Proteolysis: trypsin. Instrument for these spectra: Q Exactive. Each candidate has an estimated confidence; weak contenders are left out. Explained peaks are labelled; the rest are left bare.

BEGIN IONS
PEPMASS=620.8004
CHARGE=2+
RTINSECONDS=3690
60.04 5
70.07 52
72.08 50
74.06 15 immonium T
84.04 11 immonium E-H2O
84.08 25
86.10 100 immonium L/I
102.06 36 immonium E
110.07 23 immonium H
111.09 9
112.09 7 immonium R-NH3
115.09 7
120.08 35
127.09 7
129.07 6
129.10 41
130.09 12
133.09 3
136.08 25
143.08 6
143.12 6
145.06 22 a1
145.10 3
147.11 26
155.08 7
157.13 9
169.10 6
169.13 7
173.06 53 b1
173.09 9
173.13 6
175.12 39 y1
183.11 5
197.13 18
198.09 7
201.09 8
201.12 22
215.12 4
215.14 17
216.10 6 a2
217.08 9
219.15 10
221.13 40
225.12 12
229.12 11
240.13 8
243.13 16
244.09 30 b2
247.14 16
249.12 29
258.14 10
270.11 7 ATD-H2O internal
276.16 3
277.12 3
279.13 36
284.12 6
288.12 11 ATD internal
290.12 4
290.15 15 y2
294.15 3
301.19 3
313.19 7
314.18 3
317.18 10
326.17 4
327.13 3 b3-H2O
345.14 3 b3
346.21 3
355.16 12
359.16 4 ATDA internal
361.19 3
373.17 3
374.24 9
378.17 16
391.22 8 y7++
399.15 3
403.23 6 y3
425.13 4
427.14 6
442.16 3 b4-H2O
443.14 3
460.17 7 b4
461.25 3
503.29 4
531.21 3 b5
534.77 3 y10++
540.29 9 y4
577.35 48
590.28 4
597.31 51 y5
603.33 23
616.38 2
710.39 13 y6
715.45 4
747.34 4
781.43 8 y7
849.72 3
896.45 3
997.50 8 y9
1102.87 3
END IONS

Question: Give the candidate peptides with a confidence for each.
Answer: (carb)-EATDAIGHLDR
Confidence in the match: good

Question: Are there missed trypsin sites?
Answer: The peptide contains none.

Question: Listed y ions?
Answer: y1, y2, y3, y4, y5, y6, y7, y9 and y10.